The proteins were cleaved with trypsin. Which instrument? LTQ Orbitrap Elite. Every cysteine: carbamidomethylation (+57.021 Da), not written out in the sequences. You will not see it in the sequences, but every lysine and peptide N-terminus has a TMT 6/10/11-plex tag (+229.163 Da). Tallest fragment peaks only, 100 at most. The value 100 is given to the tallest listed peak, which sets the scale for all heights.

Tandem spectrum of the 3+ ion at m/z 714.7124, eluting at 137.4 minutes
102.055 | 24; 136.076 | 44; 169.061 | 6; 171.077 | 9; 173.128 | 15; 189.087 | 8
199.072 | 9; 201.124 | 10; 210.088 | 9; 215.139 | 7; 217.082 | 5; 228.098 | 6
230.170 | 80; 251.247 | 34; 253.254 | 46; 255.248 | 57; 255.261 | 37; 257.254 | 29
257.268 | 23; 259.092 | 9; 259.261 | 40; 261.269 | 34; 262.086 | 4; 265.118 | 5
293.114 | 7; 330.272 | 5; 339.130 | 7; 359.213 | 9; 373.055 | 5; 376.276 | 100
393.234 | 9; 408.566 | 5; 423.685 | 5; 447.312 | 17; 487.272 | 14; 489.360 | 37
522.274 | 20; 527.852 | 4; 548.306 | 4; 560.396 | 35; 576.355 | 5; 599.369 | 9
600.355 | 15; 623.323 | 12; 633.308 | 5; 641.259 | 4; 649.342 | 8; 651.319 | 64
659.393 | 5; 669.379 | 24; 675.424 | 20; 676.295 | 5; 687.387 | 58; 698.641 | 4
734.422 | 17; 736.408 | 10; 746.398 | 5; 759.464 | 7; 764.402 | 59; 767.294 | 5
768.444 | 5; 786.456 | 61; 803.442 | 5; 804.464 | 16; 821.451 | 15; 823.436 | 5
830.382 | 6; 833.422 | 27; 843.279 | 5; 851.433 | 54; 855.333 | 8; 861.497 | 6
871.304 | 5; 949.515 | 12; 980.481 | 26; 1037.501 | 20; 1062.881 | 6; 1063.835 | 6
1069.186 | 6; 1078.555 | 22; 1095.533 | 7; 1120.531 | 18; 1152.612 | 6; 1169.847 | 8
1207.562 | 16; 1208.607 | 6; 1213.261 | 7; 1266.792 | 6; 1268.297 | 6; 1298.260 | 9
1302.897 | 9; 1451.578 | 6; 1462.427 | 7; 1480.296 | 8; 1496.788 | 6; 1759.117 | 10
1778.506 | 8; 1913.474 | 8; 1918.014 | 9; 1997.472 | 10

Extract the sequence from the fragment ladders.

With m/z 714.7124 and charge 3+, the precursor has a neutral mass of 2141.115 Da.

Start at 19.018 (water plus a proton) and follow the y series from the C-terminus:
y1 376.276: +357.258 = K(+229.16)
y2 489.360: +113.084 = L/I
y3 560.396: +71.036 = A
y4 675.424: +115.028 = D
y5 804.464: +129.040 = E
Remainder from the last y ion to MH+: 1337.66 = a gap (residues unknown)

b fragments, read from the N-terminus, starting with one proton (1.007):
b1 393.234: +392.227 = Y with the terminal +229.16
b2 522.274: +129.040 = E
b3 651.319: +129.045 = E
b4 764.402: +113.083 = L/I
b5 851.433: +87.031 = S
b6 980.481: +129.048 = E
b7 1037.501: +57.020 = G

Given the precursor mass, the b ion at 1037.501 and the y ion at 804.464 break bonds that are 301.16 apart: a gap (residues unknown)

Result: YEELSEG<gap 301.16>EDALK, incomplete where a mass is shown. L is written for L/I.

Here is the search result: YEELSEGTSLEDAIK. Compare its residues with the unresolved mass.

Gap 301.16 -> TSL (301.164)
Total: 2141.115 Da calculated, 2141.115 Da from the precursor.

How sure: 99%
Ion assignments:
| m/z | ion |
|---|---|
| 376.276 | y1 |
| 230.170 | intact tag |
| 651.319 | b3 |
| 786.456 | y5-H2O |
| 764.402 | b4 |
| 851.433 | b5 |
| 136.076 | immonium Y |
| 489.360 | y2 |
| 560.396 | y3 |
| 833.422 | b5-H2O |
| 980.481 | b6 |
| 102.055 | immonium E |
| 522.274 | b2 |
| 675.424 | y4 |
| 1037.501 | b7 |
| 1120.531 | b8-H2O |
| 804.464 | y5 |
| 1207.562 | b9-H2O |
| 623.323 | a3 |
| 736.408 | a4 |
| 393.234 | b1 |
| 823.436 | a5 |
| 633.308 | b3-H2O |